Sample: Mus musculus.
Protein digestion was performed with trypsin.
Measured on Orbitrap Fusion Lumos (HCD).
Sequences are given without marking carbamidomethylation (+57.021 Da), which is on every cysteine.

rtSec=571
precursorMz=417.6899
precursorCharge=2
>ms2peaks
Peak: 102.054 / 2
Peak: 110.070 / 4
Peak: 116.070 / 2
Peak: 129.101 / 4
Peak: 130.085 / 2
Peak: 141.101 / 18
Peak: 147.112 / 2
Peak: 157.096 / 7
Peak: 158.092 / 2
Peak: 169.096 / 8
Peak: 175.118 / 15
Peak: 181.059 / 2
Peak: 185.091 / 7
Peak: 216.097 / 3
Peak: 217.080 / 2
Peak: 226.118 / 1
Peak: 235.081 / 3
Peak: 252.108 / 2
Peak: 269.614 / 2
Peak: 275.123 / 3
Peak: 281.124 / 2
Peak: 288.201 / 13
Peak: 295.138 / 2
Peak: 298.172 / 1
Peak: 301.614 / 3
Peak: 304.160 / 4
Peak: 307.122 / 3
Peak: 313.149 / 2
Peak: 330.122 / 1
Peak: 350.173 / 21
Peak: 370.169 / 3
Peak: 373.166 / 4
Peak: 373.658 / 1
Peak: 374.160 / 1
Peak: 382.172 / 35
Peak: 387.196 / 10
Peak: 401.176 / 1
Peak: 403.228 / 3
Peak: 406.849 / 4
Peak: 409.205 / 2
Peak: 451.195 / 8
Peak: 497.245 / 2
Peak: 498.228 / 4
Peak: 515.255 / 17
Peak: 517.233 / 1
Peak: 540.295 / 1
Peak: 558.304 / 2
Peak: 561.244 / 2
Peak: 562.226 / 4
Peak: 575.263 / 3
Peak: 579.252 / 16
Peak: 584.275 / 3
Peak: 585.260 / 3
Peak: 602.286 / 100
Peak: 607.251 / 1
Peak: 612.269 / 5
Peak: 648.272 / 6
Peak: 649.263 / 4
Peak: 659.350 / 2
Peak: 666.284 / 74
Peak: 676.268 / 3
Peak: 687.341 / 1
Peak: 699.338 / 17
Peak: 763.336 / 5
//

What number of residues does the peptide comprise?
The peptide has 7 residues.

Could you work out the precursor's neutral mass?
833.365 Da, from (m/z − 1.00728) × 2.

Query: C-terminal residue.
It is arginine (R).

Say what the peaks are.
{"175.118": "y1 +R", "304.160": "y2 +E", "451.195": "y3 +M(+15.99)", "579.252": "y4 +Q", "666.284": "y5 +S", "763.336": "y6 +P", "382.172": "y6++", "169.096": "b2 +AP", "158.092": "y1-NH3", "387.196": "y3-CH4SO", "515.255": "y4-CH4SO", "561.244": "y4-H2O", "562.226": "y4-NH3", "281.124": "y4-H2O++", "602.286": "y5-CH4SO", "648.272": "y5-H2O", "649.263": "y5-NH3", "699.338": "y6-CH4SO", "350.173": "y6-CH4SO++", "373.166": "y6-H2O++", "373.658": "y6-NH3++", "141.101": "a2", "157.096": "int(PS-CO)", "185.091": "int(PS)", "216.097": "int(SQ)", "295.138": "int(PSQ-H2O)", "313.149": "int(PSQ)", "102.054": "Imm-E"}

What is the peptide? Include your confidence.
* APSQM(+15.99)ER - very high

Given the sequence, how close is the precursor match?
The error is -5.9 ppm, given a calculated m/z of 417.6924.

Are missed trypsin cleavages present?
The peptide contains none.

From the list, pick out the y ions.
y1, y2, y3, y4, y5 and y6.